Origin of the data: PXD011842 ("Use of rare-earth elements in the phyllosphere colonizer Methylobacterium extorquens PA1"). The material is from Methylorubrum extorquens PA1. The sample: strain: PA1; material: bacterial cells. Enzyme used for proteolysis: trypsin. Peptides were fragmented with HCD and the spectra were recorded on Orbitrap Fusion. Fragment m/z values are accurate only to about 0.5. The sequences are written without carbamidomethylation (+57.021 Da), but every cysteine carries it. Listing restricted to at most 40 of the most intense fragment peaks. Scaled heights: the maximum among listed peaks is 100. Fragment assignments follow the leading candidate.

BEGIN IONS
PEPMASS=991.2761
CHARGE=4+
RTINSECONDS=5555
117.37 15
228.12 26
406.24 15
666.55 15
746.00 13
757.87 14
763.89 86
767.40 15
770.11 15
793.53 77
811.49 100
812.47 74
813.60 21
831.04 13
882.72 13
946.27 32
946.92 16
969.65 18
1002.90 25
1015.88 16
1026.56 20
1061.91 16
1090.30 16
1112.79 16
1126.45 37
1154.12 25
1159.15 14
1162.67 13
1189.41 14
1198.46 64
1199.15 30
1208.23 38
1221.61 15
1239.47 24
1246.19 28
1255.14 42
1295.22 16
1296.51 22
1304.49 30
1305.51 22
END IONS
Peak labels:
- 882.72: y9+
- 969.65: y10+ +S
- 1026.56: y11+ +G
- 1208.23: y34+++
- 1061.91: b19++
- 1162.67: b21++ +TT
- 1198.46: b22++ +A
- 1255.14: b23++ +L
- 1304.49: b24++ +V
- 1189.41: b22-H2O++
- 1295.22: b24-H2O++
- 406.24: y8++ or b8++
- 811.49: y8+ or b8+
ID: AVAVVEELYKELGYRDNATTTALVLESGSAPPASVVNK
Match confidence: high, 90%
Other contenders: -
Elemental formula: C175H285N45O59
Error: +1.7 ppm
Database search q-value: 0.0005
Taxon: Methylorubrum extorquens
Order not fixed by the main ion series: A1-V4, V5-T19, L25-S27, A30-K38